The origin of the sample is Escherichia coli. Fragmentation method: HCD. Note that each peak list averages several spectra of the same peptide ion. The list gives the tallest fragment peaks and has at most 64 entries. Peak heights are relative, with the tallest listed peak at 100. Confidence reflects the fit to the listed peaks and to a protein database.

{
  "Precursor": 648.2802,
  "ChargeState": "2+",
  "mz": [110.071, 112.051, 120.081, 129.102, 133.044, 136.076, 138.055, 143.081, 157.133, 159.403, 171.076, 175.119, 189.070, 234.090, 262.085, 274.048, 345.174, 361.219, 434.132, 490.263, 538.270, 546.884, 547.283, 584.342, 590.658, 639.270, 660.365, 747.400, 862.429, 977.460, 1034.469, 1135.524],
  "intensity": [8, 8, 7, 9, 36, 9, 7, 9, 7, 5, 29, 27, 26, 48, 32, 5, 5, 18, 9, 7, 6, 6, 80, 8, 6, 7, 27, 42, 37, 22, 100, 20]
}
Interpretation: C(+57.02)TGDDSIGESVR
Match confidence: near certain, 99%
Chemical formula: C49H82N16O23S
Backbone bonds with an ion: 10 of 11
Protein match: Ribokinase (rbsK, P0A9J6)
Order not fixed by the main ion series: S10-V11
Peaks accounted for: {"175.119": "y1+", "361.219": "y3+", "490.263": "y4+", "547.283": "y5+", "660.365": "y6+", "747.400": "y7+", "862.429": "y8+", "977.460": "y9+", "1034.469": "y10+", "1135.524": "y11+", "262.085": "b2+", "434.132": "b4+", "133.044": "a1+", "234.090": "a2+", "639.270": "parent-H2O++"}